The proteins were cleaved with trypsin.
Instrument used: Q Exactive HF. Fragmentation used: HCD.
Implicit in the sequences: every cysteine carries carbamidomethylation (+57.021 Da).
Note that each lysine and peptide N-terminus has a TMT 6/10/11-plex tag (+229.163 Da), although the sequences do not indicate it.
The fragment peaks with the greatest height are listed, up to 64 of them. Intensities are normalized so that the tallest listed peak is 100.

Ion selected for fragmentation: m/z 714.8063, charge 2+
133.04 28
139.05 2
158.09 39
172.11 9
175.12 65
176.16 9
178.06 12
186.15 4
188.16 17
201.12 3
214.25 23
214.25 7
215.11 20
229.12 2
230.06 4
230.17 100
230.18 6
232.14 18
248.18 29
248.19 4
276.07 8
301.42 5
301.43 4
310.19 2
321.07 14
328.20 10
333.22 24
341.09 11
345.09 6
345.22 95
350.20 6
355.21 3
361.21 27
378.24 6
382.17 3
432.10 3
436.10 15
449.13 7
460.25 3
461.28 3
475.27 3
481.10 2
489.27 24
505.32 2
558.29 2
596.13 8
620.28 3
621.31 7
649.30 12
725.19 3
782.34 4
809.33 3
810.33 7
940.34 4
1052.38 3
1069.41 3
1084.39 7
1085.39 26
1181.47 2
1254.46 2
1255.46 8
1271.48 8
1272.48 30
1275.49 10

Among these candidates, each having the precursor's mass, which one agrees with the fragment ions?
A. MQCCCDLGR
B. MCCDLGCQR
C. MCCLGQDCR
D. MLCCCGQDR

Answer: A
Matched ions (b and y): 11 for A, 2 for B, 2 for C and 2 for D.

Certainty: 0.99
Annotated peaks:
133.04 imm C(cam)
158.09 y1-17
175.12 y1
201.12 DL-28 internal
215.11 y2-17
229.12 DL internal
230.17 intact tag
232.14 y2
276.07 CD internal
321.07 CC internal
328.20 y3-17
333.22 a1
345.22 y3
361.21 b1
436.10 CCD internal
449.13 QCC internal
460.25 y4
461.28 a2
481.10 CCC internal
489.27 b2
596.13 CCCD internal
620.28 y5
621.31 a3
649.30 b3
809.33 b4
940.34 y7
1084.39 b6